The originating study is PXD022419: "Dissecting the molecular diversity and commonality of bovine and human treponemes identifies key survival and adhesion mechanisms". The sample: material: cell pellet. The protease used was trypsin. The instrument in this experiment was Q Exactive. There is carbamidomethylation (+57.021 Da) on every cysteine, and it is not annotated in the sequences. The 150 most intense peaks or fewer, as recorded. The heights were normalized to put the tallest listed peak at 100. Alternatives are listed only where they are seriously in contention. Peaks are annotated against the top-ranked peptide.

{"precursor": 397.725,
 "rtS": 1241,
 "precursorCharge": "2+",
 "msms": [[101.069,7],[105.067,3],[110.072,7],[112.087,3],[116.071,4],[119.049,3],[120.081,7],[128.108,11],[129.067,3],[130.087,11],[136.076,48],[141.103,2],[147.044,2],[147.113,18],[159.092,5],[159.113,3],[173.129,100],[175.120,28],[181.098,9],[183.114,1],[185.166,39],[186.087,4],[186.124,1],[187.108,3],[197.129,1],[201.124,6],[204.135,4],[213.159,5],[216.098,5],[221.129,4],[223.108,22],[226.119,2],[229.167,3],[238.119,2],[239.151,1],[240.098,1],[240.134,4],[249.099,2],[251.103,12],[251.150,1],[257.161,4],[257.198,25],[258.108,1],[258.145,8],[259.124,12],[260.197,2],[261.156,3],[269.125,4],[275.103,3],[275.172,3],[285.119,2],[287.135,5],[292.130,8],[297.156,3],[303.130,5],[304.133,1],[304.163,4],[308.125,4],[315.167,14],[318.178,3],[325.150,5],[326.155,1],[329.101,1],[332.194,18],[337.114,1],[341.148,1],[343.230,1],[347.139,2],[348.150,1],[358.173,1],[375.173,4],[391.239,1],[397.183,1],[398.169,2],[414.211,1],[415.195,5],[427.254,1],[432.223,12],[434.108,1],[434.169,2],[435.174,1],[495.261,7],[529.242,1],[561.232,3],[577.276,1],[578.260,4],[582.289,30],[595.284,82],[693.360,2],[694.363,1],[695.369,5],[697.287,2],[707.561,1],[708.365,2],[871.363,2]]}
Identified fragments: immonium Y 136.08 | a2 185.17 | y5 582.29 | y3 332.19 | y1 147.11 | y3-NH3 315.17 | y1-NH3 130.09 | y2-NH3 258.15 | y4 495.26 | y6 695.37 | b2 213.16 | y2-H2O 257.16 | SYG internal 308.13 | y2 275.17
Peptide call: VISYGQK
Match confidence: very high
Alternative assignments: none found
Modifications: none
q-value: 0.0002
Protein match: Uncharacterized protein (HMPREF9195_00522, A0AA87NUL4)
Location: 99-105
Observed mass: 793.435 Da
Order taken from the database: none